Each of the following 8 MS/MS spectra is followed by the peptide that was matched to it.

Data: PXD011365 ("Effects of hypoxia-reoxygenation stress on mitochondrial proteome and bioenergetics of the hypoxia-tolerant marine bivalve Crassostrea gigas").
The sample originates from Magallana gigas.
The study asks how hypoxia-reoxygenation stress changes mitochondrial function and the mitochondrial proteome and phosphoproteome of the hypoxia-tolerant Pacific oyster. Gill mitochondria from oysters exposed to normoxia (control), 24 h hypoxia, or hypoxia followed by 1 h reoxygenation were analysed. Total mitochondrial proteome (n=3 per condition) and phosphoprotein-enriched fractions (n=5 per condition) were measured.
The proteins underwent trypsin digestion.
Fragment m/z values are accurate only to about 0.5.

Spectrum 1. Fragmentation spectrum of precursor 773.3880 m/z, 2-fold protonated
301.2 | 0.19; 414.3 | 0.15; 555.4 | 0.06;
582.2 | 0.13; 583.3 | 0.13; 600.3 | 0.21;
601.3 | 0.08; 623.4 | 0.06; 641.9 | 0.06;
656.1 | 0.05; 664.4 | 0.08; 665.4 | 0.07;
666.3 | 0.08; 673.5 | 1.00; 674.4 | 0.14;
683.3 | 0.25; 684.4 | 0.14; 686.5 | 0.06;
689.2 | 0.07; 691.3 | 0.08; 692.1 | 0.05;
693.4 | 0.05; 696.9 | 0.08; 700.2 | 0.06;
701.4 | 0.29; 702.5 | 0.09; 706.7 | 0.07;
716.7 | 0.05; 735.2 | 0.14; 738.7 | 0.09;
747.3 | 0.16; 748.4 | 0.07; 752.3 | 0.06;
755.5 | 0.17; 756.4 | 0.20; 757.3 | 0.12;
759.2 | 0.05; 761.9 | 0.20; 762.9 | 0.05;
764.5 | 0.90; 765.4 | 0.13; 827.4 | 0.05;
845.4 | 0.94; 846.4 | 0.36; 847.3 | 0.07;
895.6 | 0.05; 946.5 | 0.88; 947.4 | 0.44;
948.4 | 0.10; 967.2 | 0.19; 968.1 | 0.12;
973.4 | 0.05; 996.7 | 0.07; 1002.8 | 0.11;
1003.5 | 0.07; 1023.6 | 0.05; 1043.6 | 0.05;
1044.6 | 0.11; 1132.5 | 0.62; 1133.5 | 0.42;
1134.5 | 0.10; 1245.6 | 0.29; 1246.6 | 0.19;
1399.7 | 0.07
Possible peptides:
* NSVLWTPLDC[Carbamidomethyl]AAAK (0.99)
Matched intensity: 58%; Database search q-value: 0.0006; Precursor neutral mass: 1544.761 Da
Assignments:
mz,ion
845.4,y8
764.5,parent-H2O++
946.5,y9
1132.5,y10
947.4,y9 isotope
1133.5,y10 isotope
846.4,y8 isotope
701.4,b6
1245.6,y11
683.3,b6-H2O
600.3,b5
1246.6,y11 isotope
301.2,b3
414.3,b4
583.3,b5-NH3
582.2,b5-H2O
702.5,b6 isotope
601.3,b5 isotope
1399.7,b13
623.4,y11++
827.4,y8-H2O

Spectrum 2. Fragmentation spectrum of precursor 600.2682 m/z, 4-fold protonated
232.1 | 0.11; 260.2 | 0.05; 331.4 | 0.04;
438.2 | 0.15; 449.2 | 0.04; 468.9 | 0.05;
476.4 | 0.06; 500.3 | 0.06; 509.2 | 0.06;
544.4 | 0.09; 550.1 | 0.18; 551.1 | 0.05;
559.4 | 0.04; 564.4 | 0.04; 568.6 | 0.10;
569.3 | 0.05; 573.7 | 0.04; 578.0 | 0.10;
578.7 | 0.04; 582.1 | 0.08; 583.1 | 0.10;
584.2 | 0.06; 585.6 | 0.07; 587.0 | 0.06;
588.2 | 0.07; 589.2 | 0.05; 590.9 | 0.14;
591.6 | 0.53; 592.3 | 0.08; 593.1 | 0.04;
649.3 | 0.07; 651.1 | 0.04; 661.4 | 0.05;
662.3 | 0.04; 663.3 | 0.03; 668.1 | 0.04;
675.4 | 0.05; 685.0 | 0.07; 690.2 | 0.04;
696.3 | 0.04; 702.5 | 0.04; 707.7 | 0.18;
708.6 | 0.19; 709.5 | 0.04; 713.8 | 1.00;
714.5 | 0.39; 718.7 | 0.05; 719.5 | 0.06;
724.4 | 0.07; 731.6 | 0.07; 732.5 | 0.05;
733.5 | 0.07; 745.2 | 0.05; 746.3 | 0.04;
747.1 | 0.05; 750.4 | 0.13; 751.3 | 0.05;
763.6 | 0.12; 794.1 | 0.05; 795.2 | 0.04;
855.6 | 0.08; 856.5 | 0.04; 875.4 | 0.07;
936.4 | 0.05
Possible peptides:
* C[Carbamidomethyl]VSTLKDEYDNHWTVTNC[Carbamidomethyl]R (0.99)
Matched intensity: 31%; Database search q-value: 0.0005; Precursor neutral mass: 2397.044 Da
Assignments:
mz,ion
713.8,y17+++
550.1,y4
750.4,y6
232.1,a2
855.6,y13++
649.3,y5
875.4,b14++
751.3,y6 isotope
260.2,b2
936.4,y7
551.1,y4 isotope
449.2,y3

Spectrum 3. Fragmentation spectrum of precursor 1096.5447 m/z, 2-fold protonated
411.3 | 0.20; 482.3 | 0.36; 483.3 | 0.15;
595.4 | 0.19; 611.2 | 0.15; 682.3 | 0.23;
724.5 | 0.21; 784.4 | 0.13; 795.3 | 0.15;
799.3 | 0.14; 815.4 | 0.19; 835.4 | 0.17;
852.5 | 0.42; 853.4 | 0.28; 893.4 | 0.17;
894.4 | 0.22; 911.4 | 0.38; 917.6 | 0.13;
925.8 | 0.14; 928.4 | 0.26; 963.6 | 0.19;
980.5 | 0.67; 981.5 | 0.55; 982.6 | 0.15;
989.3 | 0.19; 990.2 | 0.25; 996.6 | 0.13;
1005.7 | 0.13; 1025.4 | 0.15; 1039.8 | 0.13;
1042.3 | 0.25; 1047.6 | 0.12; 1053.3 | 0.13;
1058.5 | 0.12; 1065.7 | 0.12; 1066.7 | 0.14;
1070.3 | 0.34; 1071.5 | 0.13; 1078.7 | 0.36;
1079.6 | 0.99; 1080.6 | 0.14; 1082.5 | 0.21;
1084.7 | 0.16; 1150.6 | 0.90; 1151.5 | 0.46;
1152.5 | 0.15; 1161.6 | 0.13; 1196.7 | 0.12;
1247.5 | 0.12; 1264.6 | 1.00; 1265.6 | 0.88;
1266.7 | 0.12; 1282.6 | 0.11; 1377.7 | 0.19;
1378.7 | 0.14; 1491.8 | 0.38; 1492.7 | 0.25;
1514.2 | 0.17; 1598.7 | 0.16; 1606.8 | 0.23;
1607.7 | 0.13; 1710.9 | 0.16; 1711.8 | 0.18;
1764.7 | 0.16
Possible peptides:
* LTQNEDNLNGLQQELATYK (0.99)
Matched intensity: 54%; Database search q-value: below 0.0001; Precursor neutral mass: 2191.075 Da
Assignments:
mz,ion
1264.6,y11
1150.6,y10
1265.6,y11 isotope
980.5,y8
1151.5,y10 isotope
852.5,y7
911.4,b8-NH3
1491.8,y13
482.3,y4
853.4,y7 isotope
928.4,b8
1492.7,y13 isotope
1606.8,y14
1082.5,b10-NH3
724.5,y6
411.3,y3
815.4,b7
1377.7,y12
595.4,y5
1711.8,b15 isotope
835.4,y7-NH3
1710.9,b15
483.3,y4 isotope
1025.4,b9-NH3
1378.7,y12 isotope
1607.7,y14 isotope

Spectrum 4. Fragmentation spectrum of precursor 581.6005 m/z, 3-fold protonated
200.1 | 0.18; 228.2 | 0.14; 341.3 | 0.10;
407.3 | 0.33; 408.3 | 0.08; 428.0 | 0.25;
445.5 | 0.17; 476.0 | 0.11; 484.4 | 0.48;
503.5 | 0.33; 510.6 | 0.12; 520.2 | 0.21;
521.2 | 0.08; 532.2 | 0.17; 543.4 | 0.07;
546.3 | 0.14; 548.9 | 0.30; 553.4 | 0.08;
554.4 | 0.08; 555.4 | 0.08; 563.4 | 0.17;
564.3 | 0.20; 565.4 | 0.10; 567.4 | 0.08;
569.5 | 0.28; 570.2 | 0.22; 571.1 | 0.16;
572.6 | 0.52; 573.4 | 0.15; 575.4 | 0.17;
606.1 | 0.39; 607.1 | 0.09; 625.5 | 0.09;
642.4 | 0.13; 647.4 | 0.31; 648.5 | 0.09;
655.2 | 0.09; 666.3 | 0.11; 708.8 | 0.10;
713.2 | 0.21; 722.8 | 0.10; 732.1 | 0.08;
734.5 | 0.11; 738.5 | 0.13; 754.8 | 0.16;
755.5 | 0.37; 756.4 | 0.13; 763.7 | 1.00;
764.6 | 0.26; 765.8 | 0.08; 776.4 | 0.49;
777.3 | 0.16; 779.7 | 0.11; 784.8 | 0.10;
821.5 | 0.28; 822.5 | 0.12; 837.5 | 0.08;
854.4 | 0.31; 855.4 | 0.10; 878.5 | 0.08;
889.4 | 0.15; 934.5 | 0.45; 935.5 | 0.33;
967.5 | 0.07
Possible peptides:
* QYDSFNVLEDEDLR (0.99)
Matched intensity: 36%; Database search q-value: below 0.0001; Precursor neutral mass: 1741.780 Da
Assignments:
mz,ion
776.4,y6
484.4,b8++
606.1,b10++
755.5,b6
407.3,b3
647.4,y5
854.4,b7
548.9,b9++
428.0,b7++
445.5,y7++
532.2,y4
777.3,y6 isotope
889.4,y7
756.4,b6 isotope
855.4,b7 isotope
648.5,y5 isotope
625.5,y10++
408.3,b3 isotope
837.5,b7-NH3
967.5,b8

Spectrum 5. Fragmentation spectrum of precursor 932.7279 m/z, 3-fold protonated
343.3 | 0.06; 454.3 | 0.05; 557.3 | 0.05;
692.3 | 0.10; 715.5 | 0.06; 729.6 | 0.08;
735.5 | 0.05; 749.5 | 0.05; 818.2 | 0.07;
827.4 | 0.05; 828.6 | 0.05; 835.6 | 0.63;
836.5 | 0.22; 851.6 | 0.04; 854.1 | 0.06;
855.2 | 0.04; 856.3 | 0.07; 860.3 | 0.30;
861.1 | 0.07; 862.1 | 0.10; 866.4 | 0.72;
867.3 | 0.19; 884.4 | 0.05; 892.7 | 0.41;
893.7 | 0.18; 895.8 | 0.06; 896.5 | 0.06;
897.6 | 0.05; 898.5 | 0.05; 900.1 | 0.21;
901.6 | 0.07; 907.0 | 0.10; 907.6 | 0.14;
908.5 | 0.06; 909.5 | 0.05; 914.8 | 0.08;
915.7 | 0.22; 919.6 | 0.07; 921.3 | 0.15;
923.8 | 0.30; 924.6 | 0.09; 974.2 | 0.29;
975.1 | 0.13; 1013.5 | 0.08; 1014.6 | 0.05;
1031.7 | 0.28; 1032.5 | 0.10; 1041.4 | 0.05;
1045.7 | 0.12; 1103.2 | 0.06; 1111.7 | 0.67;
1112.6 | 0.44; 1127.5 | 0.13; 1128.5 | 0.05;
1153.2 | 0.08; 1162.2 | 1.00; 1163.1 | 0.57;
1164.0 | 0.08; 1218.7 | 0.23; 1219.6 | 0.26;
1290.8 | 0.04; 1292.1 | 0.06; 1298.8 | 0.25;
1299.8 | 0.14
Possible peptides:
* VTC[Carbamidomethyl]LTC[Carbamidomethyl]DYNPDC[Carbamidomethyl]QYVSASFSHSGK (0.90)
Matched intensity: 51%; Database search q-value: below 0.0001; Precursor neutral mass: 2795.162 Da
Assignments:
mz,ion
1162.2,y20++
866.4,y22+++
1111.7,y19++
835.6,y15++
892.7,y16++
974.2,y17++
1031.7,y18++
1298.8,y22++
1218.7,y21++
900.1,y23+++
907.6,y9
1127.5,b9
729.6,y13++
1013.5,b8
908.5,y9 isotope
895.8,b14++
749.5,y7
454.3,y9++
1128.5,b9 isotope
1014.6,b8 isotope

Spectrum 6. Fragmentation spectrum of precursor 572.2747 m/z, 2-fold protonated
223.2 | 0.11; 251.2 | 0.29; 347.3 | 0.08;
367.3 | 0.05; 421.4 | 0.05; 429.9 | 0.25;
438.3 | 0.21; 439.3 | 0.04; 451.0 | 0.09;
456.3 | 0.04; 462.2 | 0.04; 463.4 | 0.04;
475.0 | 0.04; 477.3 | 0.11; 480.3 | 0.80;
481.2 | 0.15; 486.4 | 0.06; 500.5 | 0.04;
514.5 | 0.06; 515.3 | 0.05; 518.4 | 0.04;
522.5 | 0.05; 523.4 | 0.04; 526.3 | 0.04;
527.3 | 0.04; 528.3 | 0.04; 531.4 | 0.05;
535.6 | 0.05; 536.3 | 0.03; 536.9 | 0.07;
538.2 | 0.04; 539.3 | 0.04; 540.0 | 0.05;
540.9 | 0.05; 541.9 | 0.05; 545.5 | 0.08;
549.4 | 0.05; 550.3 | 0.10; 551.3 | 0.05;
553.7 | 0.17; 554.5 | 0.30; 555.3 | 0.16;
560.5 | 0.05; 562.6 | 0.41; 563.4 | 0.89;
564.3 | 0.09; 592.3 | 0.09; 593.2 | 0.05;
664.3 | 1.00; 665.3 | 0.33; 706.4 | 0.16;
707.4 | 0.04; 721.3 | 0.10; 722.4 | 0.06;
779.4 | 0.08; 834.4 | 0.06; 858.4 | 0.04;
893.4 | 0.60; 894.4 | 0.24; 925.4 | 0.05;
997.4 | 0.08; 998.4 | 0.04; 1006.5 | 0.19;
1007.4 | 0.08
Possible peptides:
* HLNDPEAGYK (0.99)
Matched intensity: 63%; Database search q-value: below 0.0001; Protein: Pleckstrin-like protein domain-containing family A member 2 (CGI_10023922, K1RM81); Precursor neutral mass: 1142.535 Da
Assignments:
mz,ion
664.3,y6
563.4,parent-H2O++
480.3,b4
893.4,y8
665.3,y6 isotope
251.2,b2
894.4,y8 isotope
438.3,y4
1006.5,y9
706.4,b6
481.2,b4 isotope
223.2,a2
550.3,y5-NH3
347.3,b3-H2O
997.4,b9
779.4,y7
1007.4,y9 isotope
834.4,b8
367.3,y3
707.4,b6 isotope
462.2,b4-H2O
439.3,y4 isotope
998.4,b9 isotope

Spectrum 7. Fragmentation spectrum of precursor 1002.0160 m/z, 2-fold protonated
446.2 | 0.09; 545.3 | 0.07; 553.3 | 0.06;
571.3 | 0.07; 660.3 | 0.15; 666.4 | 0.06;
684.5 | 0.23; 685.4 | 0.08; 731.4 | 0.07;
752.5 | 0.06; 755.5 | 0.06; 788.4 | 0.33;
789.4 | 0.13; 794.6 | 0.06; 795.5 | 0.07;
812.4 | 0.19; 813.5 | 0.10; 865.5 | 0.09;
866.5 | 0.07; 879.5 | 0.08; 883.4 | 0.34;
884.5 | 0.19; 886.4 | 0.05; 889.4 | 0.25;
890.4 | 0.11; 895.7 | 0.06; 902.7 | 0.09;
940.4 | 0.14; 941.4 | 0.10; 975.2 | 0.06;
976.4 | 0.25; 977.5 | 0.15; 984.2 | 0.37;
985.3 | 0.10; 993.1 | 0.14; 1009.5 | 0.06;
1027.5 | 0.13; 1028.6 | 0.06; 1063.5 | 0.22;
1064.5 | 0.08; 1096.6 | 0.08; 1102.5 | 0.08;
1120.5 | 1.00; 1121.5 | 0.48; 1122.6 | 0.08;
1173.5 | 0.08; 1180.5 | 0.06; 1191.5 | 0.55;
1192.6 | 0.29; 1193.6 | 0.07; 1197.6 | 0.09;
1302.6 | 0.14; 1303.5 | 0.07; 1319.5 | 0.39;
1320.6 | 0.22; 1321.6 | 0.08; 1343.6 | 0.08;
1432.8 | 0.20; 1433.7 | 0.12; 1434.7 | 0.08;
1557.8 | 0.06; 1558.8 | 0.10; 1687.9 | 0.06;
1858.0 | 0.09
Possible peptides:
* ITQDLLQAGSSTGADVEAVK (0.99)
Matched intensity: 83%; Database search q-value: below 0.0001; Precursor neutral mass: 2002.017 Da
Assignments:
mz,ion
1120.5,y12
1191.5,y13
1121.5,y12 isotope
1319.5,y14
883.4,b8
788.4,y8
1192.6,y13 isotope
976.4,y10
889.4,y9
684.5,b6
1320.6,y14 isotope
1063.5,y11
1432.8,y15
812.4,b7
884.5,b8 isotope
660.3,y6
977.5,y10 isotope
1302.6,y14-NH3
940.4,b9
993.1,parent-H2O++
789.4,y8 isotope
1027.5,b10
1433.7,y15 isotope
890.4,y9 isotope
813.5,b7 isotope
941.4,b9 isotope
446.2,y4
865.5,b8-H2O
1197.6,b12-H2O
1343.6,b14
1096.6,b11-H2O
1102.5,y12-H2O
1173.5,y13-H2O
685.4,b6 isotope
1064.5,y11 isotope
795.5,b7-NH3
731.4,y7
545.3,y5
571.3,b5
1303.5,y14-NH3 isotope
553.3,b5-H2O
666.4,b6-H2O
1009.5,b10-H2O
1557.8,b16
1028.6,b10 isotope
794.6,b7-H2O

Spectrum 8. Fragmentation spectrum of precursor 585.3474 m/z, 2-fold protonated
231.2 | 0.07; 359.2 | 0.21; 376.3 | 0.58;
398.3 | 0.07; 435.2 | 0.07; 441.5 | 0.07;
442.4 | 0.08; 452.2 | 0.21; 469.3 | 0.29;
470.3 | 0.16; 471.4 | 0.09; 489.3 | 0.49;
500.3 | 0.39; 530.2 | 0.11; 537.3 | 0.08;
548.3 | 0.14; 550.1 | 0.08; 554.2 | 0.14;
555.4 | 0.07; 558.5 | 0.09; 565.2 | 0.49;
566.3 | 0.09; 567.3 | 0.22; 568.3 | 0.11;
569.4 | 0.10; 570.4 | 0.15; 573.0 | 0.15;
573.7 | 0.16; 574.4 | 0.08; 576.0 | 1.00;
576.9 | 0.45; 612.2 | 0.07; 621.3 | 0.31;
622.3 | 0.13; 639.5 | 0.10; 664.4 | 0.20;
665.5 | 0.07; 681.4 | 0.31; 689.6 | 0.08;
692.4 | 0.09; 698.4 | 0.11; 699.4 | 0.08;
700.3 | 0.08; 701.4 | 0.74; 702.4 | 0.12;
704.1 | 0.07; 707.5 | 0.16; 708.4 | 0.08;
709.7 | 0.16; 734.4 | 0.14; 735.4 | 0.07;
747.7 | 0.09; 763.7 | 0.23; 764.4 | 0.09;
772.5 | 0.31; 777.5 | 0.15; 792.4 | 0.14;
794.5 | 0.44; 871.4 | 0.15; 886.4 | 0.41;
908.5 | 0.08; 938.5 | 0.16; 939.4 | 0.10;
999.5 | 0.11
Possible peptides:
* GLLNAIVINDK (0.99)
Matched intensity: 49%; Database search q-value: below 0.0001; Precursor neutral mass: 1168.680 Da
Assignments:
mz,ion
576.0,parent-H2O++
701.4,y6
376.3,y3
489.3,y4
794.5,b8
886.4,y8
500.3,y9++
772.5,y7
681.4,b7
469.3,b5
452.2,b5-NH3
664.4,b7-NH3
777.5,b8-NH3
702.4,y6 isotope
999.5,y9
908.5,b9
665.5,b7-NH3 isotope
398.3,b4